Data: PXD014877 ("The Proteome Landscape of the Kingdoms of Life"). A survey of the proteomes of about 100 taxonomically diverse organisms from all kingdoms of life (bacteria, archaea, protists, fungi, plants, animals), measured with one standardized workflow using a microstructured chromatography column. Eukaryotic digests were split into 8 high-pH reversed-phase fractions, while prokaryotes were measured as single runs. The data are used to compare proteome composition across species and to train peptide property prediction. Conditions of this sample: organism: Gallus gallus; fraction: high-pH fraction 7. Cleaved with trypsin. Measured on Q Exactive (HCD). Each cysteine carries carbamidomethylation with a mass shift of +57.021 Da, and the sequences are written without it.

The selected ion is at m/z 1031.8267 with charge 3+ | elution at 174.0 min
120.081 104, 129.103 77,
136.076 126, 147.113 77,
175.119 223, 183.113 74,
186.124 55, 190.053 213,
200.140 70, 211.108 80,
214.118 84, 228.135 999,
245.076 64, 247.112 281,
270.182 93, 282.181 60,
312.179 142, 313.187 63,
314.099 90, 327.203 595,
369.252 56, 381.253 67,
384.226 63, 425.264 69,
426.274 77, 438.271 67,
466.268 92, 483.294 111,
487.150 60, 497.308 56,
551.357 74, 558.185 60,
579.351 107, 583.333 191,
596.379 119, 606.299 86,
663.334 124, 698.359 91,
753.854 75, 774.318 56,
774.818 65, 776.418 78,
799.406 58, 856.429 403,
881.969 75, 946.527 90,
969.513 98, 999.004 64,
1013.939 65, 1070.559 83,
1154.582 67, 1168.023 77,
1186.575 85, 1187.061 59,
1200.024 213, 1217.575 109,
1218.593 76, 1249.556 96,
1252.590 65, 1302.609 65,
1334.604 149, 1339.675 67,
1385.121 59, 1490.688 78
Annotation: y1 (175.119), y2 (312.179), y3 (425.264), y5 (583.333), y6 (698.359), y7 (799.406), y8 (856.429), y9 (969.513), y10 (1070.559), y14 (1490.688), y18++ (1013.939), y22++ (1200.024), y23++ (1249.556), y25++ (1334.604), b2 (228.135), b3 (327.203), b4 (426.274), b5 (483.294), b6 (596.379), y22-CH4SO++ (1168.023), y25-CH4SO++ (1302.609), b2-NH3 (211.108), b5-NH3 (466.268), b6-NH3 (579.351), a2 (200.140), NV-CO internal (186.124), NV internal (214.118), VGL internal (270.182), NVV internal (313.187), VVGL internal (369.252), immonium F (120.081)
Rank 1: LNVVGLVGSIDNDFCGTDM[Oxidation]TIGTDSALHR
Confidence: 99%
Calculated monoisotopic mass: 3092.4543 Da
Precursor mass error: +1.3 ppm
Share of listed intensity explained: 63%
Backbone bonds with an ion: 17 of 28
Residues the ladder does not order: L1-N2, G8-D11, N12-C15, G16-M19, S25-A26